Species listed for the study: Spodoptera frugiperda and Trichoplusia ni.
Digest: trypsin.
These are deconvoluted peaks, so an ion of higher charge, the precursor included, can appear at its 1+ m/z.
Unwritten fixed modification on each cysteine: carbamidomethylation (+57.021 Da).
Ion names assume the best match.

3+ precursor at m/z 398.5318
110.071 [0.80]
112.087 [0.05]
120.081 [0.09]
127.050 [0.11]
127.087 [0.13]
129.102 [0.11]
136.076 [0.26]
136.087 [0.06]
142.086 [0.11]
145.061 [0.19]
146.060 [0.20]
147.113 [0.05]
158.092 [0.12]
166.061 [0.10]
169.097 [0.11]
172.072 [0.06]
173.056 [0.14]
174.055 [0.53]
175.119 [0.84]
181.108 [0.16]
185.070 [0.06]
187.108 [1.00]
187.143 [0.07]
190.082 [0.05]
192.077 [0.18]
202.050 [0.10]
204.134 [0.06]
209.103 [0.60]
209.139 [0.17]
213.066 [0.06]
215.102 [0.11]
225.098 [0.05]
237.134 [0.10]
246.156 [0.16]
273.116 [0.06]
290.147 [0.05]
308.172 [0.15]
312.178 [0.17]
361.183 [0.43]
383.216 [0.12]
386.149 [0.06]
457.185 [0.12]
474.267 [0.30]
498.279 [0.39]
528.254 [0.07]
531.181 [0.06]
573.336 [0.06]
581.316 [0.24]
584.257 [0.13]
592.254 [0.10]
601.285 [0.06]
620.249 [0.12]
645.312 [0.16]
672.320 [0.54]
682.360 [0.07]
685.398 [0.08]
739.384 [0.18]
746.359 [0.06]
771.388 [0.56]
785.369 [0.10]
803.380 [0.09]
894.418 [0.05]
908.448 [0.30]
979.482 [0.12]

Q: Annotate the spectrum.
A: 175.119 [y(1)], 246.156 [y(2)], 383.216 [y(3)], 601.285 [y(4)], 672.320 [y(5)], 771.388 [y(6)], 908.448 [y(7)], 979.482 [y(8)], 215.102 [b(2)], 158.092 [y(1)-NH3], 584.257 [y(4)-NH3], 187.108 [a(2)], 181.108 [int. AH-CO], 209.103 [int. AH], 209.139 [int. HV-CO], 237.134 [int. HV], 308.172 [int. VAH], 110.071 [imm H], 112.087 [imm R-NH3]

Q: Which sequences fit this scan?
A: DVAHVAW[Dioxidation]HAR
Reliability: probable

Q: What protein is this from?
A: Ribosome biogenesis protein BOP1 homolog (LOC118267906, A0A9R0ETG4, Spodoptera frugiperda), residues 607 to 616; number of other genes with the same peptide: 1.